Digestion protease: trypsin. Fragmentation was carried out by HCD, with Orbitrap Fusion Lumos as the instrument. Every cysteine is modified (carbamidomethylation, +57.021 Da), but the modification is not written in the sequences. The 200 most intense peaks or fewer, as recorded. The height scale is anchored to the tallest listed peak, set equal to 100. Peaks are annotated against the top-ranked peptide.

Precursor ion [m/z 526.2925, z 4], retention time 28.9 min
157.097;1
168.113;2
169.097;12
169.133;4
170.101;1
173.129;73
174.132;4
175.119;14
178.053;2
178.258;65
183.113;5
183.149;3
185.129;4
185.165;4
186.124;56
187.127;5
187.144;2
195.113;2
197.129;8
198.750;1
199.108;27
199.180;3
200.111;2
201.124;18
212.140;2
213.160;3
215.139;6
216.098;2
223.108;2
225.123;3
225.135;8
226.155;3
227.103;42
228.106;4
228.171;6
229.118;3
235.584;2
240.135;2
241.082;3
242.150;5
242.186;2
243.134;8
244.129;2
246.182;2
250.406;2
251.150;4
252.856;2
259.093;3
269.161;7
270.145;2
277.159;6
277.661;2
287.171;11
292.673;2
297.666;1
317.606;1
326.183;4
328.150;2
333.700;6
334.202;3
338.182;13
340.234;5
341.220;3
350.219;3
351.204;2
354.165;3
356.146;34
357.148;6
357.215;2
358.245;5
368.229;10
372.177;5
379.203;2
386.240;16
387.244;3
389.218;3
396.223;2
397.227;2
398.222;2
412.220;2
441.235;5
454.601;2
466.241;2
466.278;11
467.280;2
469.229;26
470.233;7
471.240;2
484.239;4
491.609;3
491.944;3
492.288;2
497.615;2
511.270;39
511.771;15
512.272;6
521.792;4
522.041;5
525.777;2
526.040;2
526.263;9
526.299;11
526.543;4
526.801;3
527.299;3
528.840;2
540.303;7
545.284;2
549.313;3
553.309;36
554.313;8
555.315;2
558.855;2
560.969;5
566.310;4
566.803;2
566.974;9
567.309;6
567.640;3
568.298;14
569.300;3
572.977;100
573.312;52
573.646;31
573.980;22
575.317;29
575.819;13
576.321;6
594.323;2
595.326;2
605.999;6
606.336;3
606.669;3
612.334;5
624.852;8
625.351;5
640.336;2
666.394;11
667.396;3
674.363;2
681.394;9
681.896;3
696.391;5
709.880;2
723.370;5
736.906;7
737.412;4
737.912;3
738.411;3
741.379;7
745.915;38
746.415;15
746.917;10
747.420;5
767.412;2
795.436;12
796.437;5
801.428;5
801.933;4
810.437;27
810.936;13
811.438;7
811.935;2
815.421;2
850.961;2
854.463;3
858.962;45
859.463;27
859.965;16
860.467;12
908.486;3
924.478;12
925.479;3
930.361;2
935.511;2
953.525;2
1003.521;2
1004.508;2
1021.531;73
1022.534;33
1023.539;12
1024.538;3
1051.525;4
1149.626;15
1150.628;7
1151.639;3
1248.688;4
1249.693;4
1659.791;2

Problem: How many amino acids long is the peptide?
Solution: A total of 18 residues.

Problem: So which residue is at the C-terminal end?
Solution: R = arginine.

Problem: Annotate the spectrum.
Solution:
y(1) +R	175.119
y(2) +Y	338.182
y(3) +K	466.278
y(4) +S	553.309
y(4)++	277.159
y(5) +L	666.394
y(5)++	333.700
y(6) +E	795.436
y(6)++	398.222
y(7) +E	924.478
y(8) +P	1021.531
y(8)++	511.270
y(9) +K	1149.626
y(9)++	575.317
y(10) +V	1248.688
y(10)++	624.852
y(11)++ +L	681.394
y(11)+++	454.601
y(12)++ +E	745.915
y(12)+++	497.615
y(13)++ +E	810.437
y(14)++ +P	858.962
y(14)+++	572.977
y(15)+++ +V	605.999
b(2) +GK	186.124
b(3) +T	287.171
b(4) +V	386.240
b(5)++ +P	242.150
b(6) +E	612.334
b(7) +E	741.379
b(8) +L	854.463
b(9) +V	953.525
y(6)-H2O++	389.218
y(8)-H2O	1003.521
y(8)-NH3	1004.508
y(9)-H2O++	566.310
y(9)-NH3++	566.803
y(12)-H2O++	736.906
y(13)-H2O++	801.428
b(2)-H2O	168.113
b(2)-NH3	169.097
b(3)-H2O	269.161
b(3)-NH3	270.145
b(4)-H2O	368.229
b(6)-H2O	594.323
b(6)-H2O++	297.666
b(7)-H2O	723.370
b(13)-H2O++	709.880
a(4)	358.245
precursor-H2O++++	521.792
precursor-NH3++++	522.041
internal VP-CO	169.133
internal TV-CO	173.129
internal TV-H2O	183.113
internal LV-CO	185.165
internal VP	197.129
internal PE-CO	199.108
internal TV	201.124
internal LV	213.160
internal EL-CO	215.139
internal EL-H2O	225.123
internal KP	226.155
internal PE	227.103
internal VK	228.171
internal EE-H2O	241.082
internal EL	243.134
internal EE	259.093
internal EEL-H2O	354.165
internal PEE	356.146
internal EEL	372.177
internal PEEL	469.229
internal KPEE	484.239
internal PEELV	568.298
internal PEELVK	696.391
b(2)-NH3 isotope	170.101
internal TV-CO isotope	174.132
b(2) isotope	187.127
internal PE-CO isotope	200.111
internal PE isotope	228.106
y(4)++ isotope	277.661
y(5)++ isotope	334.202
internal PEE isotope	357.148
b(4) isotope	387.244
y(3) isotope	467.280
internal PEEL isotope	470.233
internal PEEL 2nd isotope	471.240
y(8)++ isotope	511.771
y(8)++ 2nd isotope	512.272
y(4) isotope	554.313
y(4) 2nd isotope	555.315
internal PEELV isotope	569.300
y(14)+++ isotope	573.312
y(14)+++ 2nd isotope	573.646
y(14)+++ 3rd isotope	573.980
y(9)++ isotope	575.819
y(9)++ 2nd isotope	576.321
y(15)+++ isotope	606.336
y(15)+++ 2nd isotope	606.669
y(10)++ isotope	625.351
y(5) isotope	667.396
y(11)++ isotope	681.896
y(12)-H2O++ isotope	737.412
y(12)-H2O++ 2nd isotope	737.912
y(12)-H2O++ 3rd isotope	738.411
y(12)++ isotope	746.415
y(12)++ 2nd isotope	746.917
y(12)++ 3rd isotope	747.420
y(6) isotope	796.437
y(13)-H2O++ isotope	801.933
y(13)++ isotope	810.936
y(13)++ 2nd isotope	811.438
y(13)++ 3rd isotope	811.935
y(14)++ isotope	859.463
y(14)++ 2nd isotope	859.965
y(14)++ 3rd isotope	860.467
y(7) isotope	925.479
y(8) isotope	1022.534
y(8) 2nd isotope	1023.539
y(8) 3rd isotope	1024.538
y(9) isotope	1150.628
y(9) 2nd isotope	1151.639
y(10) isotope	1249.693

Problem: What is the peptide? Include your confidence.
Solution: GKTVPEELVKPEELSKYR
Confidence: 0.99

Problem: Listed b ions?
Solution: b2, b3, b4, b5, b6, b7, b8 and b9.

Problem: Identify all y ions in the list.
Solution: y1, y2, y3, y4, y5, y6, y7, y8, y9, y10, y11, y12, y13, y14 and y15.

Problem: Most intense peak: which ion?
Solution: m/z 572.977: y(14)+++, the last 14 residues (PEELVKPEELSKYR), charge 3+.